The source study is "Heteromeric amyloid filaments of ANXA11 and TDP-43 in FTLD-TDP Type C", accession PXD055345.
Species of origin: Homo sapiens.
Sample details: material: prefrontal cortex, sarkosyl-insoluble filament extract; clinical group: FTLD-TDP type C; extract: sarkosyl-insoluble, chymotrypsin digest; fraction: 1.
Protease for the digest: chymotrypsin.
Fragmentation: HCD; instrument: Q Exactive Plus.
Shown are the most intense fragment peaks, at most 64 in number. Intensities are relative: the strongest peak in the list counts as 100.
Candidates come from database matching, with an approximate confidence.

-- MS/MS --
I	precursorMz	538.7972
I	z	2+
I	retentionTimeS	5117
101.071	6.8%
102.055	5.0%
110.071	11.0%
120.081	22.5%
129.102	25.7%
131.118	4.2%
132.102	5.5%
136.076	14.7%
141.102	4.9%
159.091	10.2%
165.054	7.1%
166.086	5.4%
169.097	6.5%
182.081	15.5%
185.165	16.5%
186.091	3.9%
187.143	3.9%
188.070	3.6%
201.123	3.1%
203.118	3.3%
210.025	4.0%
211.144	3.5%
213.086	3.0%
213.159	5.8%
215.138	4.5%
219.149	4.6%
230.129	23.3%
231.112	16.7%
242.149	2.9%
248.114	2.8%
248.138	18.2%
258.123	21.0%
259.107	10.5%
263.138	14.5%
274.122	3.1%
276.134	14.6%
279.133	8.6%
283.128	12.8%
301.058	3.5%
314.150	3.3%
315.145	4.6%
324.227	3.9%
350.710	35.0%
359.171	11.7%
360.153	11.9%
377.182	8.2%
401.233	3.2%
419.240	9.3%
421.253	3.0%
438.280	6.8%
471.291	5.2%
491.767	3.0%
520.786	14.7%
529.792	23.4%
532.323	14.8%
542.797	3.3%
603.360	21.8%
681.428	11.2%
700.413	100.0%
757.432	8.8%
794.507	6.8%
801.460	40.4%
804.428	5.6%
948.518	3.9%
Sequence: QFTPAIRPF
ID confidence: near certain, 99%
Close rivals: none
PTMs: none; Elemental formula: C52H77N13O12; Theoretical neutral mass: 1075.5815 Da; Explained intensity: 57%; Backbone bonds with an ion: 7 of 8; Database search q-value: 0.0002; Species: Homo sapiens; Order not fixed by the main ion series: Q1-F2
Marked peaks: 166.086 y1, 263.138 y2, 419.240 y3, 532.323 y4, 603.360 y5, 700.413 y6, 350.710 y6++, 801.460 y7, 401.233 y7++, 276.134 b2, 377.182 b3, 258.123 b2-H2O, 259.107 b2-NH3, 359.171 b3-H2O, 360.153 b3-NH3, 101.071 a1, 248.138 a2, 529.792 prec-H2O++, 141.102 internal-PA-CO, 169.097 internal-PA, 438.280 internal-PAIR, 120.081 imm F